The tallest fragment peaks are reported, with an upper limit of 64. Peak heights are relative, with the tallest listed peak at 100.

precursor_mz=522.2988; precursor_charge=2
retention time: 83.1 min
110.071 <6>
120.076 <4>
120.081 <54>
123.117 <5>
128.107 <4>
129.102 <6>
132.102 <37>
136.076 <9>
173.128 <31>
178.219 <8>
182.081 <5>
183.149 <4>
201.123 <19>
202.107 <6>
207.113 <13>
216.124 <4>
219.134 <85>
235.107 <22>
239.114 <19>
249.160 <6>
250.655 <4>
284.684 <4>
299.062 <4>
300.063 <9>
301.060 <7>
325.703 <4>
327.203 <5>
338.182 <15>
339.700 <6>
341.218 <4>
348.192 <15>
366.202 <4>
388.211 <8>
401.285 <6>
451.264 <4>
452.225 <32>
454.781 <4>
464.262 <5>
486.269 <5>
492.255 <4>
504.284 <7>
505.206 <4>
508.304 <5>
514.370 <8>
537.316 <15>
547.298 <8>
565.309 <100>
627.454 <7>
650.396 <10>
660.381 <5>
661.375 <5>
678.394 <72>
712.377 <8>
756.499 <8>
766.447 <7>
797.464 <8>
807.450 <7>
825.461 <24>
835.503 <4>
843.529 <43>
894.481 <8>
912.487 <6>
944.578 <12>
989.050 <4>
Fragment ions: 132.10 is y1 +L, 219.13 is y2 +S, 366.20 is y3 +F, 239.11 is b2 +TH, 338.18 is b3 +V, 452.23 is b4 +N, 565.31 is b5 +I, 678.39 is b6 +L, 339.70 is b6²⁺, 825.46 is b7 +F, 912.49 is b8 +S, 201.12 is y2-H2O, 348.19 is y3-H2O, 547.30 is b5-H2O, 660.38 is b6-H2O, 807.45 is b7-H2O, 894.48 is b8-H2O, 537.32 is a5, 650.40 is a6, 797.46 is a7, 207.11 is int(FS-CO), 235.11 is int(FS), 327.20 is int(VNI), 341.22 is int(NIL), 464.26 is int(HVNI), 110.07 is imm(H), 120.08 is imm(F)
ID: THVNILFSL (confidence 99%)
PTMs: none | Chemical formula: C49H78N12O13 | Calculated monoisotopic mass: 1042.5811 Da | Precursor mass error: +1.8 ppm | Cleavages seen: 7 of 8 | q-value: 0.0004 | Protein's organism: Homo sapiens | Precursor neutral mass: 1042.583 Da | Order not fixed by the main ion series: T1-H2

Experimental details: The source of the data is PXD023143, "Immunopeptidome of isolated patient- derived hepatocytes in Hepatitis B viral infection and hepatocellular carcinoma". The sample material stems from Homo sapiens. The sample: extract: HLA-I bound peptides (immunoprecipitation). The peptides were measured without protease digestion. Fragmentation by HCD; spectra measured on Orbitrap Fusion Lumos.